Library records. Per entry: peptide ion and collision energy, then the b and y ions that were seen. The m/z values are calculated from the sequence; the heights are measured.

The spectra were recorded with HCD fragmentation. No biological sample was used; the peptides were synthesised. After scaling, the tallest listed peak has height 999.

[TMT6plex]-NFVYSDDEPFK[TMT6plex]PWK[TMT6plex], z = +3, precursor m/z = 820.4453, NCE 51
344.213 999 b1
376.276 390 y1
491.282 699 b2
562.355 310 y2
590.350 300 b3
659.408 250 y3
753.413 80 b4
840.445 10 b5
955.472 40 b6
1070.499 60 b7
1199.542 10 b8

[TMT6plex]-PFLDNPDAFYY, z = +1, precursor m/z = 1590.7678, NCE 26
474.291 110 b2
587.375 190 b3
702.402 999 b4
775.330 50 y6
816.445 789 b5
913.498 80 b6
1028.525 809 b7
1099.562 549 b8
1246.631 839 b9
1409.694 689 b10

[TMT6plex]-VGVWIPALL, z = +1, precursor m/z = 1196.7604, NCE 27
329.239 30 b1
386.260 20 b2
413.276 70 y4
485.328 140 b3
526.360 10 y5
671.408 450 b4
784.492 999 b5
881.545 30 b6
952.582 120 b7
1065.666 150 b8